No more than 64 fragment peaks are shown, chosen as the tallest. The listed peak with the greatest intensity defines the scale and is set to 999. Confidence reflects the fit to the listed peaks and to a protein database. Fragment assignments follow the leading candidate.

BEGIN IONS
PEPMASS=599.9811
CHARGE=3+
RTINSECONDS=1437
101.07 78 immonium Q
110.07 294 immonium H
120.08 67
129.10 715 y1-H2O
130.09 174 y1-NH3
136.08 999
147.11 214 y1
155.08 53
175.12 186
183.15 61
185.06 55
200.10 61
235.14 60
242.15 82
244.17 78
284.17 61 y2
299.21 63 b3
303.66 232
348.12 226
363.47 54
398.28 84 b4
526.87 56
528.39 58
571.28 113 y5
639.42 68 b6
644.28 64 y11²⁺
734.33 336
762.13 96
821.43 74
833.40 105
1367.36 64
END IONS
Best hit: KAVVLQAQNQM[Oxidation]SEAHK [high]
PTMs: oxidation on M11; Chemical formula: C75H128N24O25S; Calculated mass: 1796.9203 Da; Precursor mass error: +0.6 ppm; Bond coverage: 7 of 15; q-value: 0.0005; Protein match: Anaphase-promoting complex subunit 5 (ANAPC5, Q9UJX4); Residues: 547-562; Precursor neutral mass: 1796.921 Da

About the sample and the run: Sample conditions: material: SDS-PAGE gel band of immunoprecipitate; treatment: immunoprecipitation with monoclonal antibody; extract: antibody pull-down, in-gel digest. Protease for the digest: trypsin. Ion dissociation was performed by HCD.